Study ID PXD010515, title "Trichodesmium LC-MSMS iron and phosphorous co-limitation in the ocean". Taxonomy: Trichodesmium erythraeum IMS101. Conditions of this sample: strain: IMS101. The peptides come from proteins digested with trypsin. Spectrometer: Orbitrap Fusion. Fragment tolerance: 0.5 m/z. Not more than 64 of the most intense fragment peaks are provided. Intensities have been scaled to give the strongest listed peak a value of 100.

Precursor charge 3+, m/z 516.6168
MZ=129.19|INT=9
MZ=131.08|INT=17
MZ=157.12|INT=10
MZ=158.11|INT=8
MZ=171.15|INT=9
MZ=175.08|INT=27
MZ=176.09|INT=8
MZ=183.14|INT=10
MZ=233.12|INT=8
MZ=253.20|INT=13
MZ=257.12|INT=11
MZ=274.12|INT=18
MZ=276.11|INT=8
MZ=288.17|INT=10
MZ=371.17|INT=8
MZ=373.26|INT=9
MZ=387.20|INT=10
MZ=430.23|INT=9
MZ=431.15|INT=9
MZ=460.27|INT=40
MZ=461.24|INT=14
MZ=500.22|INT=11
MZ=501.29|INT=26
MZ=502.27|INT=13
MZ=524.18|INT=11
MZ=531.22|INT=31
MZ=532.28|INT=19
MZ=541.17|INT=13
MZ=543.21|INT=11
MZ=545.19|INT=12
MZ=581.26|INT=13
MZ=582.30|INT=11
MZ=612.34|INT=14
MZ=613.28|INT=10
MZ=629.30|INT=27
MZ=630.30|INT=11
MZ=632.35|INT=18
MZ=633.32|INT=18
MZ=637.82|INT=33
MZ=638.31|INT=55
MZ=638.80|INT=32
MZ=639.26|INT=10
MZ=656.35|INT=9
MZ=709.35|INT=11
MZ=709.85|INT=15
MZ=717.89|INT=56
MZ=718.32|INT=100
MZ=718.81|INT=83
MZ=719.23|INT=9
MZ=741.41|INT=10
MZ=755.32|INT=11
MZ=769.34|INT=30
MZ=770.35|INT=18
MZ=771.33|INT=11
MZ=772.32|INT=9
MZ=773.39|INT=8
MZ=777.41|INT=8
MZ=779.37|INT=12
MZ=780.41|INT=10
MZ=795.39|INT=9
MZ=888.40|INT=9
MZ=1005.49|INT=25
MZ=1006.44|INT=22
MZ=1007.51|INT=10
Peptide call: LC[+57.0215]LRPEFTASVVR
Certainty: 99%
Matched intensity: 39%
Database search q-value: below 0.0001
Protein match: Histidine--tRNA ligase (hisS, Q118Q2)
Location: 75-87
Organism: Trichodesmium erythraeum
Measured neutral mass: 1546.829 Da
Residues whose order the peaks leave open: C2-L3, P5-E6
Assigned peaks: y12++ at 718.32, y4+ at 460.27, y11++ or b11++ at 637.82, y5+ at 531.22, b6+ at 769.34, y1+ at 175.08, y9+ at 1005.49, y2+ or b2+ at 274.12, y6+ at 632.35, b6+ M+1 at 770.35, y4+ M+1 at 461.24, a5+ at 612.34, y10++ at 581.26, b9++ at 545.19, y7+ at 779.37, b4+ at 543.21, b8-H2O++ at 500.22, b3+ at 387.20, y3+ at 373.26